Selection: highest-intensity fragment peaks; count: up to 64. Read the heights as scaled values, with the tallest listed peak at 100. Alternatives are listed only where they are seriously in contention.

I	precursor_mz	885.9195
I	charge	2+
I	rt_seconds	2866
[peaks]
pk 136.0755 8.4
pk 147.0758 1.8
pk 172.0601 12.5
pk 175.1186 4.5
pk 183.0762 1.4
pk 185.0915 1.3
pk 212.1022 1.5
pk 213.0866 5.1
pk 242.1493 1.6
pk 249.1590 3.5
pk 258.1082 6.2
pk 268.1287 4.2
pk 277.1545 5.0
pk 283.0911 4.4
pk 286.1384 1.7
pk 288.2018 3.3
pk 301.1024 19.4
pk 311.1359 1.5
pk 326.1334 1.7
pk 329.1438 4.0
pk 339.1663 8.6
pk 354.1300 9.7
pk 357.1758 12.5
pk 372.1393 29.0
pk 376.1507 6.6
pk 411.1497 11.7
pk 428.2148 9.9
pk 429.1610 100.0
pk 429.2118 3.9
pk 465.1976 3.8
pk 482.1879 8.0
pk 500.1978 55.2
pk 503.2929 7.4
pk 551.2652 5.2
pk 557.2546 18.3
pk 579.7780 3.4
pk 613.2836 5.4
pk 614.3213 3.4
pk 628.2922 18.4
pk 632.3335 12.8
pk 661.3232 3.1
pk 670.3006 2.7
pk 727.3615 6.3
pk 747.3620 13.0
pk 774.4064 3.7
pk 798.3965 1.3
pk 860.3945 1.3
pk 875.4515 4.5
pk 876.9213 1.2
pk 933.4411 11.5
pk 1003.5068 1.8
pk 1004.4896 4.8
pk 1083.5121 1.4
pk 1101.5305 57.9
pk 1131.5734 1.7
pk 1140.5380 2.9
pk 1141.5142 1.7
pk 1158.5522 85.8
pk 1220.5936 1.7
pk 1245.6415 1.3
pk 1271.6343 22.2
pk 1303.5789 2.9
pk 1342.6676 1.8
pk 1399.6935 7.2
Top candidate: (+42.01)-EEAGALGPAWDESQLR (99%)
Calculated monoisotopic mass: 1769.8220 Da | Explained intensity: 78% | Backbone bonds with an ion: 13 of 15 | Protein match: Hypoxia-inducible factor 1-alpha inhibitor (HIF1AN, Q9NWT6) | Residues: 18-33 | Taxon: Homo sapiens | Observed mass: 1769.824 Da | Order taken from the database: P8-A9, S13-Q14
Annotation: 429.1610 b(4), 1158.5522 y(10), 1101.5305 y(9), 500.1978 b(5), 372.1393 b(3), 1271.6343 y(11), 301.1024 b(2), 747.3620 y(6), 632.3335 y(5), 172.0601 b(1), 411.1497 b(4)-18, 933.4411 y(7), 354.1300 b(3)-18, 482.1879 b(5)-18, 503.2929 y(4), 1399.6935 y(13), 727.3615 y(14)-17^2+, 258.1082 internal-EAG, 613.2836 b(6), 551.2652 y(9)^2+, 175.1186 y(1), 283.0911 b(2)-18, 329.1438 internal-EAGA, 579.7780 y(10)^2+, 614.3213 y(5)-18, 288.2018 y(2), 1140.5380 y(10)-18, 670.3006 b(7), 1342.6676 y(12), 242.1493 internal-QL, 1083.5121 y(9)-18

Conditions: The sample material stems from Homo sapiens. Proteins were subjected to digestion with trypsin. The data were collected using HCD fragmentation.